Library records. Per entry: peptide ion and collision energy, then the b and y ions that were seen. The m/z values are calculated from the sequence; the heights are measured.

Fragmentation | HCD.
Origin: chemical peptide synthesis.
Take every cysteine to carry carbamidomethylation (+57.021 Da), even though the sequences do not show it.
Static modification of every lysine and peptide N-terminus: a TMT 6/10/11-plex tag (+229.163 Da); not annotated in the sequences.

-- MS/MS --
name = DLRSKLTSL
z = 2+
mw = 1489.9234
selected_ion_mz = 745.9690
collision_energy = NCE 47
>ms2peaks
132.1019, int 50 (y1) / 219.1339, int 110 (y2) / 345.1971, int 999 (b1) / 458.2812, int 230 (b2) / 517.3320, int 490 (y7^2) / 529.8398, int 40 (b5^2)
573.8740, int 320 (y8^2) / 586.3818, int 60 (b6^2) / 614.3823, int 190 (b3) / 680.4216, int 50 (b8^2) / 701.4144, int 270 (b4) / 790.5236, int 50 (y5)
877.5556, int 210 (y6) / 1033.6567, int 80 (y7) / 1146.7407, int 110 (y8)

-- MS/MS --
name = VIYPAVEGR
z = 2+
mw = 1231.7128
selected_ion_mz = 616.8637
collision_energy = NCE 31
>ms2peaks
175.1190, int 200 (y1) / 232.1404, int 999 (y2) / 329.2386, int 839 (b1) / 442.3227, int 569 (b2) / 460.2514, int 30 (y4) / 605.3860, int 759 (b3)
628.3413, int 480 (y6) / 773.4759, int 480 (b5) / 791.4046, int 529 (y7) / 872.5443, int 320 (b6) / 904.4887, int 929 (y8) / 1001.5869, int 669 (b7)
1058.6084, int 130 (b8)

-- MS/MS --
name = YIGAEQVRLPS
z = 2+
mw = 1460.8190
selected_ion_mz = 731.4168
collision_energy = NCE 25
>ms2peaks
203.1026, int 539 (y2) / 316.1867, int 110 (y3) / 393.2336, int 869 (b1) / 472.2878, int 120 (y4) / 506.3176, int 559 (b2) / 563.3391, int 110 (b3)
571.3562, int 60 (y5) / 573.8271, int 999 (b8^2) / 630.3691, int 879 (b9^2) / 634.3762, int 150 (b4) / 678.8955, int 240 (b10^2) / 699.4148, int 280 (y6)
763.4188, int 350 (b5) / 891.4774, int 160 (b6) / 899.4945, int 40 (y8) / 956.5160, int 390 (y9) / 990.5458, int 90 (b7) / 1069.6000, int 310 (y10)